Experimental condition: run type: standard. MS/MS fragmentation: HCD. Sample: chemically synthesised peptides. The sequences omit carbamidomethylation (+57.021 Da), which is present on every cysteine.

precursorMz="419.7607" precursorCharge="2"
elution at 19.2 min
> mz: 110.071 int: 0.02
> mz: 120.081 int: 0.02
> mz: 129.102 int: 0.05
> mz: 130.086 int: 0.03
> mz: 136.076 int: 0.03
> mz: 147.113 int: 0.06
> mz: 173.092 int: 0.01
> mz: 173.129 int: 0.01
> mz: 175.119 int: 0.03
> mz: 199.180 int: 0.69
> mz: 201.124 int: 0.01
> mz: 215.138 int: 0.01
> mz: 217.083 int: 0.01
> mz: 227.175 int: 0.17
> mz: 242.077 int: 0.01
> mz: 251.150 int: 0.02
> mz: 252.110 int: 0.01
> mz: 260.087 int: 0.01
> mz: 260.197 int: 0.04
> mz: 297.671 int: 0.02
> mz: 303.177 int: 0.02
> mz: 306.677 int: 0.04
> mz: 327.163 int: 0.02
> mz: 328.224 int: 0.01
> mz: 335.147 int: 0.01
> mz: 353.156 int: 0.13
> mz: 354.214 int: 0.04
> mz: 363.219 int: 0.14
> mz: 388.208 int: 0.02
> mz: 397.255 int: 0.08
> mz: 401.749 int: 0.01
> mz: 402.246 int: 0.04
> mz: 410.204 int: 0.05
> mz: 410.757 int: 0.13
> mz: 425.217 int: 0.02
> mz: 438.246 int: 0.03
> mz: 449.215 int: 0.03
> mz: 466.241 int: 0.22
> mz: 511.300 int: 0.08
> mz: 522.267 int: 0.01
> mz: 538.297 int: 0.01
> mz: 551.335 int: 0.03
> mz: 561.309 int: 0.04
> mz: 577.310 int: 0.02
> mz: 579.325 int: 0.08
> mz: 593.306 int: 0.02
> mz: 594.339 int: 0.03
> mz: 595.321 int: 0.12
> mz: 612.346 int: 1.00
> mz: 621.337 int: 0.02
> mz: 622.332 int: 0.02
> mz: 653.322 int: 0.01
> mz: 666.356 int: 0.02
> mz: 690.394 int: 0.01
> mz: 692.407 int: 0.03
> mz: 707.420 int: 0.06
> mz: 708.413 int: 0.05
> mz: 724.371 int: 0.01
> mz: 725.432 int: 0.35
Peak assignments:
* 147.113 = y1
* 260.197 = y2
* 397.255 = y3
* 511.300 = y4
* 612.346 = y5
* 306.677 = y5++
* 725.432 = y6
* 363.219 = y6++
* 227.175 = b2
* 328.224 = b3
* 579.325 = b5
* 692.407 = b6
* 129.102 = y1-H2O
* 130.086 = y1-NH3
* 594.339 = y5-H2O
* 595.321 = y5-NH3
* 297.671 = y5-H2O++
* 707.420 = y6-H2O
* 354.214 = y6-H2O++
* 561.309 = b5-H2O
* 199.180 = a2
* 410.757 = parent-H2O++
* 215.138 = int. LT
* 251.150 = int. HL
* 252.110 = int. NH
* 335.147 = int. TNH-H2O
* 353.156 = int. TNH
* 466.241 = int. LTNH
* 110.071 = Imm-H
Candidate peptides:
1. LLTNHLK: 99%
Modifications: none | Molecular formula: C38H67N11O10 | Calculated mass: 837.5072 Da | Precursor mass error: -0.5 ppm | Matched intensity: 85% | Backbone bonds with an ion: 6 of 6 | Order not shown by the fragments: none